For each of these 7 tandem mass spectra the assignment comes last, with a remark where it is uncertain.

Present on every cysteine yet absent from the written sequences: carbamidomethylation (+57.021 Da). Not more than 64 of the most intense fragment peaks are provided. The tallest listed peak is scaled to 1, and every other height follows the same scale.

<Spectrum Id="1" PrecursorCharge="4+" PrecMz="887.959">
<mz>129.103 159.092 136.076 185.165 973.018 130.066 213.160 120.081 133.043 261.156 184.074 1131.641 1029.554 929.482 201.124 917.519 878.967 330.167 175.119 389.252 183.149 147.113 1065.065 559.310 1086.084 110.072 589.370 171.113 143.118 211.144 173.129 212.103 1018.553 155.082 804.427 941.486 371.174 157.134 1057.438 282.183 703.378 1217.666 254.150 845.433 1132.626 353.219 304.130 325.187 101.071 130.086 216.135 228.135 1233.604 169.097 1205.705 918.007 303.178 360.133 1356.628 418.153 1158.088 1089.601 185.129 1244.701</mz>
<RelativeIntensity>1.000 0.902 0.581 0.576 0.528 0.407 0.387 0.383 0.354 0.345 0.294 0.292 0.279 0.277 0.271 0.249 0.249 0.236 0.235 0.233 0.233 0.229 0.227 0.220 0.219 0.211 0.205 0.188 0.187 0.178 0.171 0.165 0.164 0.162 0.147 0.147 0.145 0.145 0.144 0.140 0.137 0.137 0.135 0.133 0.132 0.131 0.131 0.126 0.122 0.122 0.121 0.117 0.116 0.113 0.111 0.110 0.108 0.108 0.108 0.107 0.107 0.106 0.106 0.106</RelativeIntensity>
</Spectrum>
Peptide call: LVGTYVETPLCWAISTGADRPEIQSVDSLKGGK with an M+1 precursor
Confidence: 0.90
Close rivals: none found
PTMs: only the fixed ones; Calculated mass: 3546.8028 Da; Matched intensity: 63%; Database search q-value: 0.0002; Order taken from the database: L1-V2, G3-C11, G17-E22, Q24-D27, S28-L29
Annotation:
* 101.071 = Q immonium
* 129.103 = y_1-H2O
* 130.086 = y_1-NH3
* 133.043 = C(cam) immonium
* 136.076 = Y immonium
* 147.113 = y_1
* 157.134 = int AI-CO
* 159.092 = W immonium
* 173.129 = int IS-CO
* 183.149 = int PL-CO
* 185.129 = int AI
* 185.165 = a_2
* 201.124 = int IS
* 211.144 = int PL
* 213.160 = b_2
* 261.156 = y_3
* 330.167 = int VET
* 353.219 = b_4-H2O
* 371.174 = int PLC
* 389.252 = y_4
* 418.153 = int CWA
* 589.370 = y_6
* 845.433 = b_8-H2O
* 878.967 = y_17^2
* 929.482 = y_18^2
* 973.018 = y_19^2
* 1018.553 = y_10
* 1029.554 = y_20^2
* 1065.065 = y_21^2
* 1131.641 = y_11
* 1158.088 = y_22^2
* 1233.604 = b_11

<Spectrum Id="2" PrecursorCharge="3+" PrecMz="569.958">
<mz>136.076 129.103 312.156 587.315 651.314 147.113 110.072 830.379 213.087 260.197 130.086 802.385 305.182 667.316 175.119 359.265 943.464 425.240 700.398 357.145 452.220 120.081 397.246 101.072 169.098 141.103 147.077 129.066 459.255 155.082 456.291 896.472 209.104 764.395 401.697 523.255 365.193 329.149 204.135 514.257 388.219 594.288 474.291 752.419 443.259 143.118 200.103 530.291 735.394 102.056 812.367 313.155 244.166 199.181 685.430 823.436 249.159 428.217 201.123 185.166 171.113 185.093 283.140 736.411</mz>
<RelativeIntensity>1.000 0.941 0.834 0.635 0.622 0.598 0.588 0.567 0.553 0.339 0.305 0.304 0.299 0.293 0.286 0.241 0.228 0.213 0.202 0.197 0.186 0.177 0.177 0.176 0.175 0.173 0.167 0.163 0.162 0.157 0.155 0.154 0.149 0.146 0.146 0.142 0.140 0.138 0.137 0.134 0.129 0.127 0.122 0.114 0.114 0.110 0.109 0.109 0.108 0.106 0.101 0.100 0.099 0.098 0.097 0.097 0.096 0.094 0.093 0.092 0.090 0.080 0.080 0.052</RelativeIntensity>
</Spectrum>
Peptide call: GVAHSTGGYLLGAAM[Oxidation]TGK with an M+1 precursor
Confidence: 0.99
Close rivals: none found
PTMs: oxidation on M15; Calculated mass: 1705.8458 Da; Matched intensity: 58%; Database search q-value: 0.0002; Order taken from the database: G1-H4, S5-G8, A14-M15
Annotation:
* 101.072 = int GA-CO
* 110.072 = H immonium
* 129.066 = int GA
* 129.103 = a_2
* 130.086 = y_1-NH3
* 136.076 = Y immonium
* 143.118 = int VA-CO
* 147.113 = y_1
* 171.113 = int VA
* 200.103 = int GAA
* 204.135 = y_2
* 209.104 = int AH
* 305.182 = y_3
* 365.193 = b_4
* 388.219 = y_4-CH4SO
* 459.255 = y_5-CH4SO
* 523.255 = y_5
* 530.291 = y_6-CH4SO
* 587.315 = y_7-CH4SO
* 594.288 = y_6
* 651.314 = y_7
* 667.316 = b_8
* 700.398 = y_8-CH4SO
* 764.395 = y_8
* 802.385 = a_9
* 812.367 = b_9-H2O
* 830.379 = b_9
* 943.464 = b_10

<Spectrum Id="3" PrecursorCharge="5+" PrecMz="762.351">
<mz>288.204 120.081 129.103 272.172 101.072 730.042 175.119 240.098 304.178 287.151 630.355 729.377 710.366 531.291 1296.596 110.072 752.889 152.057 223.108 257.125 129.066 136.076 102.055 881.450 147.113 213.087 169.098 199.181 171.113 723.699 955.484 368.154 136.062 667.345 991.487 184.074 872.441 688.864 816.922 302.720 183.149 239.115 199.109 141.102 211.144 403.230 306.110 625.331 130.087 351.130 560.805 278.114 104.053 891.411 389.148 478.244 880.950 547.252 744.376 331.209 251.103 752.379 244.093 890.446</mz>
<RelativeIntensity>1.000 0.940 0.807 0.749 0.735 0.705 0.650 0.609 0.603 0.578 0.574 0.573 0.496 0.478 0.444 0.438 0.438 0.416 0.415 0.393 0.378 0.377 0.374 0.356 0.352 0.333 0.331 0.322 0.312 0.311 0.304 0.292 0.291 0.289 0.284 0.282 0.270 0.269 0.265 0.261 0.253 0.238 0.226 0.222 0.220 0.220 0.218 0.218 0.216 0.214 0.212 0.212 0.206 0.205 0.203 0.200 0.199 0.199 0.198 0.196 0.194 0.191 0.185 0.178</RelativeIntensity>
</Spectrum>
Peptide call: FRPPT[Phospho]EPDEEQQQQQQQQQQQQQGHEIRPR with an M+1 precursor
Confidence: 0.35
Close rivals: FRPPT[Phospho]EPDEEQ[Deamidated]QQQQQQQQQQQQGHEIRPR [0.10]; FRPPT[Phospho]EPDEEQQQQ[Deamidated]QQQQQQQQQGHEIRPR [0.10]; FRPPT[Phospho]EPDEEQQQ[Deamidated]QQQQQQQQQQGHEIRPR [0.10]; other [0.35]
The 1 Da shift has two readings: isotope or deamidation.
Annotation, assuming the first:
* 101.072 = Q immonium
* 102.055 = E immonium
* 110.072 = H immonium
* 120.081 = F immonium
* 175.119 = y_1
* 272.172 = y_2
* 287.151 = b_2-NH3
* 304.178 = b_2
* 560.805 = y_9^2
* 688.864 = y_11^2
* 710.366 = b_6-H3PO4
* 744.376 = y_12-NH3^2
* 752.889 = y_12^2
* 816.922 = y_13^2
* 872.441 = y_14-NH3^2
* 880.950 = y_14^2
* 881.450 = y_14^2 iso1

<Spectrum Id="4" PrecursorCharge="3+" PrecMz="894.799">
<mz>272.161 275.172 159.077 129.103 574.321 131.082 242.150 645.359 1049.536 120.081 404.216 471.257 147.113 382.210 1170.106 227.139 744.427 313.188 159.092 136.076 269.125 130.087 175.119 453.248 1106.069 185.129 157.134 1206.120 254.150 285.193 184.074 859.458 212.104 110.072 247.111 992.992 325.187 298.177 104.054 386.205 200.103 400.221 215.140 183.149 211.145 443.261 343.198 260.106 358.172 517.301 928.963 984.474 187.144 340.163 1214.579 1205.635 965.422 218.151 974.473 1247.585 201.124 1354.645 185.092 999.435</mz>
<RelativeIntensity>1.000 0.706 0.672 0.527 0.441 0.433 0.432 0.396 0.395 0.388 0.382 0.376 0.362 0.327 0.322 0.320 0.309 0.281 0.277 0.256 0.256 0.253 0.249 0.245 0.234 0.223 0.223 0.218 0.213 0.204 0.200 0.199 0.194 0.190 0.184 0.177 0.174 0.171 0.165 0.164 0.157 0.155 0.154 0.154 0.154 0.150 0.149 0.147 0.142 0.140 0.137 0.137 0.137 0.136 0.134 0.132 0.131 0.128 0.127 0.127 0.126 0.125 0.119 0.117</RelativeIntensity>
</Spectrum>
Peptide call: SALAGAILQERPNISWDDVAGLEGAK with an M+1 precursor
Confidence: 0.99
Close rivals: none found
PTMs: none; Calculated mass: 2680.3820 Da; Matched intensity: 72%; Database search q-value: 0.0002; Order taken from the database: S1-A2, E10-I14, S15-W16
Annotation:
* 129.103 = y_1-H2O
* 130.087 = y_1-NH3
* 131.082 = a_2
* 147.113 = y_1
* 157.134 = int AL-CO
* 159.077 = b_2
* 159.092 = W immonium
* 185.129 = int AL
* 200.103 = int AGA
* 201.124 = y_2-NH3
* 212.104 = int PN
* 218.151 = y_2
* 242.150 = int LQ
* 254.150 = b_3-H2O
* 272.161 = b_3
* 275.172 = y_3
* 313.188 = int ALAG
* 325.187 = b_4-H2O
* 343.198 = b_4
* 382.210 = b_5-H2O
* 386.205 = y_4-H2O
* 400.221 = b_5
* 404.216 = y_4
* 443.261 = a_6
* 453.248 = b_6-H2O
* 471.257 = b_6
* 517.301 = y_5
* 574.321 = y_6
* 645.359 = y_7
* 744.427 = y_8
* 859.458 = y_9
* 928.963 = y_17^2
* 974.473 = y_10
* 984.474 = y_18-NH3^2
* 992.992 = y_18^2
* 1049.536 = y_19^2
* 1106.069 = y_20^2
* 1170.106 = y_22^2
* 1205.635 = y_23^2
* 1247.585 = y_12

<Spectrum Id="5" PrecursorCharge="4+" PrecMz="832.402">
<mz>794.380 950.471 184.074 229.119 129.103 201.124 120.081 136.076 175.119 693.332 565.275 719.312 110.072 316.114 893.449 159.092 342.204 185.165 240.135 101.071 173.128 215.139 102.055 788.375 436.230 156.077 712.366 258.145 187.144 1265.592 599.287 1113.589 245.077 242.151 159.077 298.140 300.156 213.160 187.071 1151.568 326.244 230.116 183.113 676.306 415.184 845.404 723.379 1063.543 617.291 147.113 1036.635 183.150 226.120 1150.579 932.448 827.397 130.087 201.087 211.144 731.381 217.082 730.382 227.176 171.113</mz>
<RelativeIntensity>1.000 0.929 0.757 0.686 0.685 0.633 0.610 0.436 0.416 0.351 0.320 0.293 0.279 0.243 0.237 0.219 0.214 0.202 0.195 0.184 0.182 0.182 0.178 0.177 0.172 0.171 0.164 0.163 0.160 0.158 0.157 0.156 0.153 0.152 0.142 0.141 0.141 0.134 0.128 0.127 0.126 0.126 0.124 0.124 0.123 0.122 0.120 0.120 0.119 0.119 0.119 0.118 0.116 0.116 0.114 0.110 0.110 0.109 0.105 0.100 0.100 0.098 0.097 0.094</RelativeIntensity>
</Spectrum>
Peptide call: EKMDLIDLDEDTIDAEVLDSLGVTQENFR with an M+3 precursor
Confidence: 0.99
Close rivals: none found
PTMs: none; Calculated mass: 3322.5762 Da; Matched intensity: 68%; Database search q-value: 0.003; Order taken from the database: E1-K2, M3-L5, L8-D19, N27-F28
Annotation:
* 101.071 = Q immonium
* 102.055 = a_1
* 120.081 = F immonium
* 159.077 = int DA-CO
* 171.113 = int LG
* 173.128 = int SL-CO
* 175.119 = y_1
* 183.113 = int SL-H2O
* 185.165 = int VL-CO
* 187.071 = int DA
* 187.144 = int TI-CO
* 201.087 = int AE
* 201.124 = int SL
* 213.160 = int VL
* 215.139 = int TI
* 217.082 = int DT
* 227.176 = int LI
* 229.119 = int DL
* 230.116 = int TQ
* 240.135 = b_2-H2O
* 245.077 = int DE
* 258.145 = b_2
* 300.156 = int IDA
* 316.114 = int DAE
* 342.204 = int DLI
* 415.184 = int DAEV
* 436.230 = y_3
* 565.275 = y_4
* 599.287 = b_5-H2O
* 617.291 = b_5
* 676.306 = y_5-NH3
* 693.332 = y_5
* 712.366 = b_6-H2O
* 730.382 = b_6
* 731.381 = b_6 iso1
* 794.380 = y_6
* 827.397 = precursor-NH3^4
* 845.404 = b_7
* 893.449 = y_7
* 932.448 = y_8-H2O
* 950.471 = y_8
* 1063.543 = y_9
* 1150.579 = y_10

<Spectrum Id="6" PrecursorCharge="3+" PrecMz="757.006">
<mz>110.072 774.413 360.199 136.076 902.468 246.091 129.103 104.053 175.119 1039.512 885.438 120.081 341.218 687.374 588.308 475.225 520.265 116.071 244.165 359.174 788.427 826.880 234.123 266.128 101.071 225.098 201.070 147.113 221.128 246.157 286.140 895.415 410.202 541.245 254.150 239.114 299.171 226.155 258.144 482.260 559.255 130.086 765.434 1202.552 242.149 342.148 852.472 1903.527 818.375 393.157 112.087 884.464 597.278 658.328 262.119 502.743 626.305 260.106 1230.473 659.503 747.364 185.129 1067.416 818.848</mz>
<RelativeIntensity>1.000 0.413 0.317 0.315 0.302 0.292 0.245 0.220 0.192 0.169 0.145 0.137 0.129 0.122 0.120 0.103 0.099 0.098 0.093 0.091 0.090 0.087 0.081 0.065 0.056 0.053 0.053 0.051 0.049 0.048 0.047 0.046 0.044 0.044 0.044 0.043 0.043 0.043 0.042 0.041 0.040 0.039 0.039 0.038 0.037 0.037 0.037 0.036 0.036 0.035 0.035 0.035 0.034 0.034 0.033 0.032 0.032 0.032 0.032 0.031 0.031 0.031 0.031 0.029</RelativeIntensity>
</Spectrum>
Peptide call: MNFSHGSYE[Methyl]YHQSVIDNAR
Confidence: 0.85
Close rivals: other [0.15]
PTMs: methylation on E9; Calculated mass: 2268.0018 Da; Matched intensity: 71%; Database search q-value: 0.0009; Order taken from the database: M1-N2, G6-E9
Annotation:
* 101.071 = Q immonium
* 104.053 = M immonium
* 110.072 = H immonium
* 112.087 = R-NH3 immonium
* 120.081 = F immonium
* 136.076 = Y immonium
* 175.119 = y_1
* 225.098 = int SH
* 234.123 = int NF-CO
* 246.091 = b_2
* 246.157 = y_2
* 262.119 = int NF
* 286.140 = y_5-NH3^2
* 360.199 = y_3
* 393.157 = b_3
* 475.225 = y_4
* 520.265 = y_9^2
* 588.308 = y_5
* 687.374 = y_6
* 774.413 = y_7
* 818.375 = y_14-NH3^2
* 826.880 = y_14^2
* 884.464 = y_8-H2O
* 885.438 = y_8-NH3
* 895.415 = y_15^2
* 902.468 = y_8
* 1039.512 = y_9
* 1067.416 = b_9
* 1230.473 = b_10

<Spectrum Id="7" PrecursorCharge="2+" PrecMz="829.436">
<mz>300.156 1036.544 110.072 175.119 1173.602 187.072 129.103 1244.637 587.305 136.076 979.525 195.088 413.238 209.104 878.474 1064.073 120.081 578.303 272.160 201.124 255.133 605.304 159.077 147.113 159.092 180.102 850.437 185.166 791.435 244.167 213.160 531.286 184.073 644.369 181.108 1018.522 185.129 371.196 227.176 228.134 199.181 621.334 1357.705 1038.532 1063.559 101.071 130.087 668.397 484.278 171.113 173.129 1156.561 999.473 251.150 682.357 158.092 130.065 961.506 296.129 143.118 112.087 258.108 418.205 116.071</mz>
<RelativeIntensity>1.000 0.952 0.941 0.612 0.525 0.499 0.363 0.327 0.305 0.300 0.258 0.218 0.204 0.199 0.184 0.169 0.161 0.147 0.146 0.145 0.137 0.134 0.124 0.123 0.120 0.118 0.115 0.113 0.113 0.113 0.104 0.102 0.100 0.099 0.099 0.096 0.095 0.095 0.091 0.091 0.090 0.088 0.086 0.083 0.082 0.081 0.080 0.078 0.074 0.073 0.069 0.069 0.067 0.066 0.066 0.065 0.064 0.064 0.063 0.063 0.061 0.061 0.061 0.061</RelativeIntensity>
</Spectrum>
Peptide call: DALLAHGTSFLLQDR with an M+1 precursor
Confidence: 0.99
Close rivals: none found
PTMs: none; Calculated mass: 1655.8631 Da; Matched intensity: 71%; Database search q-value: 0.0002; Order taken from the database: D1-A2, Q13-D14
Annotation:
* 101.071 = Q immonium
* 110.072 = H immonium
* 112.087 = R-NH3 immonium
* 120.081 = F immonium
* 158.092 = y_1-NH3
* 159.077 = a_2
* 175.119 = y_1
* 181.108 = int AH-CO
* 185.129 = int AL
* 187.072 = b_2
* 195.088 = int HG
* 199.181 = int LL-CO
* 209.104 = int AH
* 227.176 = int LL
* 272.160 = a_3
* 300.156 = b_3
* 413.238 = b_4
* 418.205 = y_3
* 484.278 = b_5
* 531.286 = y_4
* 578.303 = y_10-H2O^2
* 587.305 = y_10^2
* 621.334 = b_6
* 644.369 = y_5
* 791.435 = y_6
* 878.474 = y_7
* 961.506 = y_8-H2O
* 979.525 = y_8
* 1018.522 = y_9-H2O
* 1036.544 = y_9
* 1156.561 = y_10-NH3
* 1173.602 = y_10
* 1244.637 = y_11
* 1357.705 = y_12

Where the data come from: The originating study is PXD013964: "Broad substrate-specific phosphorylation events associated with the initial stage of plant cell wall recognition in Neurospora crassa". The sample was obtained from Neurospora crassa. Digestion: trypsin. What were the spectra measured on? Q Exactive.